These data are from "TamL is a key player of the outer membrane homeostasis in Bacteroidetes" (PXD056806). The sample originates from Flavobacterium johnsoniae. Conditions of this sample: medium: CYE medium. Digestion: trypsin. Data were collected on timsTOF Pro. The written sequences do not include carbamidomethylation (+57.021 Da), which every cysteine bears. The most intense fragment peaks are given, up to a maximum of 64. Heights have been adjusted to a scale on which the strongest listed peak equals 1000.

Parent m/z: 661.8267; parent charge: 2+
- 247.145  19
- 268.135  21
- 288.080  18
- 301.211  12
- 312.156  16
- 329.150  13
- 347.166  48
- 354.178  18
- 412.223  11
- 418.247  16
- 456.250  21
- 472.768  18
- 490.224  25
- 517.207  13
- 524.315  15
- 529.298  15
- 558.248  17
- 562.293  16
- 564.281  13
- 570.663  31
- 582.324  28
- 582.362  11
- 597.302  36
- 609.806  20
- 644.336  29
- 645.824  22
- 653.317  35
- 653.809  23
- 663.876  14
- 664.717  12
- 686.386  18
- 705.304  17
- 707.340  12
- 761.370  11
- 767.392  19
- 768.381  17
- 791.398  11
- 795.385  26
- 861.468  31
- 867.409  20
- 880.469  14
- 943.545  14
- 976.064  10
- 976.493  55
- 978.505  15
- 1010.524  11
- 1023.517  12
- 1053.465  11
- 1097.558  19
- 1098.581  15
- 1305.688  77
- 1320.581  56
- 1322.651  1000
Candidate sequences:
1. RIEYWIDGDR (90%)
Mass error: -2.0 ppm
Share of listed intensity explained: 59%
Bond coverage: 4 of 9
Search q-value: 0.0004
Measured neutral mass: 1321.639 Da
Order taken from the database: R1-I2, E3-Y4, W5-I6, G8-R10
Fragment matches: 347.17 (y3) | 761.37 (y6) | 1053.47 (y8) | 562.29 (b4) | 861.47 (b6) | 976.49 (b7) | 329.15 (y3-H2O) | 558.25 (y5-NH3) | 653.32 (p-NH3(2+)) | 1322.65 (p)